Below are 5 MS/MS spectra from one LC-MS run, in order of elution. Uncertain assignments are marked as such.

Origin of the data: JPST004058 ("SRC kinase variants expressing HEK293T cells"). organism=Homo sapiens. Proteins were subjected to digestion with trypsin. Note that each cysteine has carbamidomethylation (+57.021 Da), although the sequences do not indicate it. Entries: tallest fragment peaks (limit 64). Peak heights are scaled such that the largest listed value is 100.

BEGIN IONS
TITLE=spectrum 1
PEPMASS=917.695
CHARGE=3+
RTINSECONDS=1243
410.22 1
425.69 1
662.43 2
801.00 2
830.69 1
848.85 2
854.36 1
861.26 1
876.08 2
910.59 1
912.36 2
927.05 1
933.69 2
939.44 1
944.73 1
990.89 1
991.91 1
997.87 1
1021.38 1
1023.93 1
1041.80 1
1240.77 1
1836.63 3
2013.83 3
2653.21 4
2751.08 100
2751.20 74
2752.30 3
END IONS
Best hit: no reliable match

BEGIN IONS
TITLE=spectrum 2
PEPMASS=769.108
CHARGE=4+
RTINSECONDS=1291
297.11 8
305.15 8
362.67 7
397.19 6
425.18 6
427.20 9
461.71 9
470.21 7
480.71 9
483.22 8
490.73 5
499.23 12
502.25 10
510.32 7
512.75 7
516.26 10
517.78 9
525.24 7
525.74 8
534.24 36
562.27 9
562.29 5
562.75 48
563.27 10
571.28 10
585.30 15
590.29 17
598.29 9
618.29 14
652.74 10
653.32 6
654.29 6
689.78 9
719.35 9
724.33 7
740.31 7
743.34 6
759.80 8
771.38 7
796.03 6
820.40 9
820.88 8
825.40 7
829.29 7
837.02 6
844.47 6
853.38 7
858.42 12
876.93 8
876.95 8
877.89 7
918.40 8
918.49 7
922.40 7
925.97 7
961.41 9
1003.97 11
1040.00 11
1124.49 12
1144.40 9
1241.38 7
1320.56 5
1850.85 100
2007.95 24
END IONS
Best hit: EHASIDAQSGAGVPNPSTSAS(+79.97)PKKS(+79.97)PPPAK
Certainty: 80%
Other possibilities: anything else 20%
Fragment annotation: 1850.85 y(17), 1003.97 y(19)(2+), 425.18 b(4), 724.33 b(7), 362.67 b(7)(2+), 470.21 b(9)(2+), 534.24 b(11)(2+), 1124.49 b(12), 562.75 b(12)(2+), 585.30 y(11)-H3PO4(2+), 771.38 y(15)-H3PO4(2+), 876.93 y(17)-H3PO4(2+), 922.40 b(9)-NH3, 525.24 b(11)-H2O(2+)

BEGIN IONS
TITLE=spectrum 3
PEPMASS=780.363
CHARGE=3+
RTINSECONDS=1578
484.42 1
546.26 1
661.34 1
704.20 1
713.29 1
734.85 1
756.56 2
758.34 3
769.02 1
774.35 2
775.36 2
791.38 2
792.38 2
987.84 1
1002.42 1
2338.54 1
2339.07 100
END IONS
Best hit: Y(+79.97)DLSGRPLNIKEDPDGENAR
Certainty: 45%
Other possibilities: YDLS(+79.97)GRPLNIKEDPDGENAR 15%; anything else 40%
The peaks do not settle the modification site.
Fragment annotation under the best match: 546.26 y(5), 758.34 y(7), 1002.42 y(9), 791.38 b(13)(2+), 774.35 parent-H2O(3+), 2339.07 parent

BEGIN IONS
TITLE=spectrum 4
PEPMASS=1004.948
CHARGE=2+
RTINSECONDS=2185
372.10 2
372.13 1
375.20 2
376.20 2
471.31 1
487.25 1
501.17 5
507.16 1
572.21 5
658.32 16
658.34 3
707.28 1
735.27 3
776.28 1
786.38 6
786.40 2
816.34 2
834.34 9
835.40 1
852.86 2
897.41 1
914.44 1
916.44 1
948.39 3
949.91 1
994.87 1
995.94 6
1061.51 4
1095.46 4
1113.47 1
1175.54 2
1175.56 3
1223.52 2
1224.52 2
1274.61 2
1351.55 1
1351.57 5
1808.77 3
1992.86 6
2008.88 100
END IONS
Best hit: SLGY(+79.97)AYVNFQQPADAER
Certainty: 99%
Modified residues: phosphorylation on Y4 | Chemical formula: C86H126N23O31P | Explained intensity: 86% | Residues whose order the peaks leave open: S1-L2, G3-Y4, P12-D14, A15-R17
Fragment annotation: 375.20 y(3), 658.32 y(6), 786.38 y(7), 914.44 y(8), 1061.51 y(9), 1175.54 y(10), 1274.61 y(11), 1808.77 y(15), 501.17 b(4), 572.21 b(5), 735.27 b(6), 834.34 b(7), 948.39 b(8), 1095.46 b(9), 1223.52 b(10), 1351.57 b(11), 897.41 y(8)-NH3, 816.34 b(7)-H2O, 707.28 a(6), 995.94 parent-H2O(2+), 2008.88 parent, 372.10 GY(+79.97)A internal, 1224.52 b(10) isotope

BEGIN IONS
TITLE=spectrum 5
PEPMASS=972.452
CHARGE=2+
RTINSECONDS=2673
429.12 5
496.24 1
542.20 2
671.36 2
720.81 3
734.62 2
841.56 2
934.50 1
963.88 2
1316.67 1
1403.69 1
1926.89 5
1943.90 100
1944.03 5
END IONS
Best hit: GQY(+79.97)ISPFHDIPIYADK
Certainty: 90%
Modified residues: phosphorylation on Y3 | Chemical formula: C88H127N20O28P | Explained intensity: 83% | Residues whose order the peaks leave open: G1-Y3, S5-H8, D9-I12, Y13-K16
Fragment annotation: 496.24 y(4), 934.50 y(8), 429.12 b(3), 542.20 b(4), 1943.90 parent